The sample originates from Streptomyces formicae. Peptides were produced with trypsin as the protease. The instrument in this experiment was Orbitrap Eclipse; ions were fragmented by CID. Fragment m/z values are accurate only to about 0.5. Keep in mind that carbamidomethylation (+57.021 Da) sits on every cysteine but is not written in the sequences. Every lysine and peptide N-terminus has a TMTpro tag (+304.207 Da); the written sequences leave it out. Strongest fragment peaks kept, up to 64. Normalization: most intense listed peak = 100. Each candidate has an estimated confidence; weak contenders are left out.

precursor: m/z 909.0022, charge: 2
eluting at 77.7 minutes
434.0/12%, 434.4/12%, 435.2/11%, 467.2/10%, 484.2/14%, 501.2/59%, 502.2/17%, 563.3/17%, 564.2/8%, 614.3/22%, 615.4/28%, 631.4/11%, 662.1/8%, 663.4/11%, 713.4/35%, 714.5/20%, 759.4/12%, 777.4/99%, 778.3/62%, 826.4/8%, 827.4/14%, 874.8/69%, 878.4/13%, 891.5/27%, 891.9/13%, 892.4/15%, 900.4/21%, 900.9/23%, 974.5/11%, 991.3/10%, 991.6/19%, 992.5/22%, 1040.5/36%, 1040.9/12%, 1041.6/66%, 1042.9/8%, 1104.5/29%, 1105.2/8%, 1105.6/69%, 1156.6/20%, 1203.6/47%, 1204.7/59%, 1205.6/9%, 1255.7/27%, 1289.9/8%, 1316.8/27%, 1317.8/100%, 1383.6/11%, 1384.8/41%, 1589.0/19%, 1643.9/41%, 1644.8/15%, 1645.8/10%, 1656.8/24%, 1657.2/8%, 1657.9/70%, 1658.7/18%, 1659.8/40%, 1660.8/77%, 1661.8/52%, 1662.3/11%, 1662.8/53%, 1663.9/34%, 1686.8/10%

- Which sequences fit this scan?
  EEVDTLIVIPNDR (almost certain)

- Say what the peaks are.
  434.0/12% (n/a), 434.4/12% (n/a), 435.2/11% (n/a), 467.2/10% (n/a), 484.2/14% (y4-NH3), 501.2/59% (y4), 502.2/17% (y4 isotope), 563.3/17% (b2), 564.2/8% (b2 isotope), 614.3/22% (y5), 615.4/28% (n/a), 631.4/11% (n/a), 662.1/8% (n/a), 663.4/11% (n/a), 713.4/35% (y6), 714.5/20% (y6 isotope), 759.4/12% (b4-H2O), 777.4/99% (b4), 778.3/62% (b4 isotope), 826.4/8% (y7), 827.4/14% (n/a), 874.8/69% (n/a), 878.4/13% (b5), 891.5/27% (n/a), 891.9/13% (n/a), 892.4/15% (n/a), 900.4/21% (n/a), 900.9/23% (n/a), 974.5/11% (n/a), 991.3/10% (n/a), 991.6/19% (b6), 992.5/22% (n/a), 1040.5/36% (y9), 1040.9/12% (n/a), 1041.6/66% (n/a), 1042.9/8% (n/a), 1104.5/29% (b7), 1105.2/8% (n/a), 1105.6/69% (n/a), 1156.6/20% (n/a), 1203.6/47% (b8), 1204.7/59% (n/a), 1205.6/9% (n/a), 1255.7/27% (n/a), 1289.9/8% (n/a), 1316.8/27% (b9), 1317.8/100% (n/a), 1383.6/11% (y12), 1384.8/41% (n/a), 1589.0/19% (n/a), 1643.9/41% (n/a), 1644.8/15% (n/a), 1645.8/10% (n/a), 1656.8/24% (n/a), 1657.2/8% (n/a), 1657.9/70% (n/a), 1658.7/18% (n/a), 1659.8/40% (n/a), 1660.8/77% (n/a), 1661.8/52% (n/a), 1662.3/11% (n/a), 1662.8/53% (n/a), 1663.9/34% (n/a), 1686.8/10% (n/a)

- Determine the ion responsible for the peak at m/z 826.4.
  m/z 826.4: y7, the last 7 residues (IVIPNDR), charge 1+.

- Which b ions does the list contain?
  b2, b4, b5, b6, b7, b8 and b9.